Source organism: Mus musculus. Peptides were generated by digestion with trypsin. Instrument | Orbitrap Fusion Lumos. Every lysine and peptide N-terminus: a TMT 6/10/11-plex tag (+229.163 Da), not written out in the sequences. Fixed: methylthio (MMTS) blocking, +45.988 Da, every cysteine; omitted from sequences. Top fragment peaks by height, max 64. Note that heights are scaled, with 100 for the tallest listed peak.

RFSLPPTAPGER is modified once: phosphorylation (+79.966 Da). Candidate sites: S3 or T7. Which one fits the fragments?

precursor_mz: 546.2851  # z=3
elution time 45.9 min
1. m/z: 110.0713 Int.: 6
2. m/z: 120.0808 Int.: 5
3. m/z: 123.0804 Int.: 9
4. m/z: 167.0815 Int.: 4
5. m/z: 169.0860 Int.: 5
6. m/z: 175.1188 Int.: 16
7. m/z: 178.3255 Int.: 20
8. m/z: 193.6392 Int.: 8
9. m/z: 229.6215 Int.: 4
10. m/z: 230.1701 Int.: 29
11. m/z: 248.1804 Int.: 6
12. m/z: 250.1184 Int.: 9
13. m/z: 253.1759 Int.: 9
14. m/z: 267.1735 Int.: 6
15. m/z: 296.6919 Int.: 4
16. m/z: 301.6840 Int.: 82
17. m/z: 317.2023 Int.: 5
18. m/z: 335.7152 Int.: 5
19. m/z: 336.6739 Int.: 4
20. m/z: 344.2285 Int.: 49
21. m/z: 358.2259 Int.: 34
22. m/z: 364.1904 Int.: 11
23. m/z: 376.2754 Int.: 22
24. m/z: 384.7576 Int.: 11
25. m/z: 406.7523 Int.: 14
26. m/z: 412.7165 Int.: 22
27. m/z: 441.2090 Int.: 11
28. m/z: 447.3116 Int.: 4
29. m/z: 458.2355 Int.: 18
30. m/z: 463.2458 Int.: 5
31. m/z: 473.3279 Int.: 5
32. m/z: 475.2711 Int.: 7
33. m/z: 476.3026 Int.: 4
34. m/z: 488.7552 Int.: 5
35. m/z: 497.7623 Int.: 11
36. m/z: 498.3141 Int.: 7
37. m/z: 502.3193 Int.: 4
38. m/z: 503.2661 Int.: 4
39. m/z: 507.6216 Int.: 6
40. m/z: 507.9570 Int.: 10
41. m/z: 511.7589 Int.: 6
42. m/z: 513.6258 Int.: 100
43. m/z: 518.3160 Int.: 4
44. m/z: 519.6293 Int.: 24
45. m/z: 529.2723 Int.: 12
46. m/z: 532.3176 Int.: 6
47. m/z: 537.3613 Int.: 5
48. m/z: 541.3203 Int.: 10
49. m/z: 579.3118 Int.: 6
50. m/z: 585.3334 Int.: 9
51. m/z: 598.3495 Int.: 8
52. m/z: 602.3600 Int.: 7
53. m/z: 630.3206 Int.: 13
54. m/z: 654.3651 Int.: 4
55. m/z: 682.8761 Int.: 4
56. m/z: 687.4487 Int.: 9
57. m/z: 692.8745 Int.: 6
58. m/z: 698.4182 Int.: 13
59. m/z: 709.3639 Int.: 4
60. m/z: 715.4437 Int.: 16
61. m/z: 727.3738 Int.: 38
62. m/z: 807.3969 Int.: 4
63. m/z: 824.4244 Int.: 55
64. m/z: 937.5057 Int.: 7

Answer: S3 (RFS(+79.97)LPPTAPGER). y(8)++ at 412.7165, y(7) at 727.3738 and y(8) at 824.4244 will fit S3 but will not fit T7.

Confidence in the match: almost certain
Annotated peaks: imm(F) (120.08) | y(1) (175.12) | b(1)++ (193.64) | y(4)++ (229.62) | cleaved tag (230.17) | b(2)++ (267.17) | b(3)-H3PO4++ (301.68) | b(4)-H3PO4++ (358.23) | y(7)++ (364.19) | b(5)-H3PO4++ (406.75) | y(8)++ (412.72) | y(4)-NH3 (441.21) | y(4) (458.24) | precursor-H3PO4+++ (513.63) | y(5) (529.27) | b(8)-H3PO4++ (541.32) | b(3)-H3PO4 (602.36) | y(6) (630.32) | b(11)-H3PO4++ (682.88) | y(7)-H2O (709.36) | b(4)-H3PO4 (715.44) | y(7) (727.37) | y(8)-NH3 (807.40) | y(8) (824.42) | y(9) (937.51)